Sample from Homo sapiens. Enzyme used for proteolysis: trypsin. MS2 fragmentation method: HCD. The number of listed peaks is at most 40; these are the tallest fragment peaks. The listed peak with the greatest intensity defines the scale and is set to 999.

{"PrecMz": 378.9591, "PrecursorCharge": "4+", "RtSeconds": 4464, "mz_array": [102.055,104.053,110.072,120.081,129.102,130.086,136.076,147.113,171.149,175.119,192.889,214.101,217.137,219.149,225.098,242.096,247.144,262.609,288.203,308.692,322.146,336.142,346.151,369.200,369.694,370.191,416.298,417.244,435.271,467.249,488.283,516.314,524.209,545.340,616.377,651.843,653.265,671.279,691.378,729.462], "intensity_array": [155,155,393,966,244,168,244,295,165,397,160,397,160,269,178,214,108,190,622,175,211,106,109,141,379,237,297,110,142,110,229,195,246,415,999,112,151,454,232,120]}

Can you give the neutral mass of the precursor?
Neutral mass: 1511.807 Da; formula: (m/z − 1.00728) × 4.

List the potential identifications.
* LPSHSDFLAELRK (99%)

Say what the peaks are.
  102.06 immonium E
  110.07 immonium H
  120.08 immonium F
  129.10 y1-H2O
  130.09 y1-NH3
  147.11 y1
  225.10 internal SH
  308.69 y5^2
  416.30 y3
  467.25 y12^3
  524.21 internal PSHSD
  545.34 y4
  616.38 y5
  651.84 y11^2
  671.28 internal PSHSDF
  729.46 y6